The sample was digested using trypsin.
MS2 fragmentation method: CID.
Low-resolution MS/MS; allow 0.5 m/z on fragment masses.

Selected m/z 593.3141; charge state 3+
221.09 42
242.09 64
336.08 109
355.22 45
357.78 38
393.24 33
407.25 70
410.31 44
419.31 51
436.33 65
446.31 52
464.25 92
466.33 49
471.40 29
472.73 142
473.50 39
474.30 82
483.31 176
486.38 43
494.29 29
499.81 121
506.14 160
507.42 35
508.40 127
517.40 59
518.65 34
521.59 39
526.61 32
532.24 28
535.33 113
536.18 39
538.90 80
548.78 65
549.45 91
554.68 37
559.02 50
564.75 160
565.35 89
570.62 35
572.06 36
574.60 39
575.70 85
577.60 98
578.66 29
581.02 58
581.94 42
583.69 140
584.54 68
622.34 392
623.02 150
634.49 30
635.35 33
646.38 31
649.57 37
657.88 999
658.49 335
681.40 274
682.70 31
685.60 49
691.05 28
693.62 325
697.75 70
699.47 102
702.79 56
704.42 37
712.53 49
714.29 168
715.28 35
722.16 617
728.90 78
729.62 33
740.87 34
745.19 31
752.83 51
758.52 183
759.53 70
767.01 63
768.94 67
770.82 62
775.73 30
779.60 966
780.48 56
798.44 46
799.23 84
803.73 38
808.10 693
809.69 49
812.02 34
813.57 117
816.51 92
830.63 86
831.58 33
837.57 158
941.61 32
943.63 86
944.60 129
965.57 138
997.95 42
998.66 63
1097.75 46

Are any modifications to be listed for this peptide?
No modification to report.

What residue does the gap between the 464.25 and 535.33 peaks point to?
They sit 71.08 apart, and that matches alanine (A) (residue mass 71.04).

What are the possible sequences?
YGDGAADIAPIFGLNKR
Assignment confidence: 99%
Runners-up: -

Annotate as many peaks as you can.
221.09 (b2), 336.08 (b3), 393.24 (b4), 464.25 (b5), 472.73 (y8++), 508.40 (y9++), 535.33 (b6), 536.18 (b6 13C), 564.75 (y10++), 622.34 (y11++), 657.88 (y12++), 681.40 (b14++), 693.62 (y13++), 722.16 (y14++), 779.60 (y15++), 808.10 (y16++), 944.60 (y8)

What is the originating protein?
NH(3)-dependent NAD(+) synthetase (nadE, A6QIE0), residues 173 to 189.

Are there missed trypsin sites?
Yes, 1: after K16.

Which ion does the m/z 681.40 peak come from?
The m/z 681.40 peak is b14++, meaning the first 14 residues (YGDGAADIAPIFGL), charge 2+.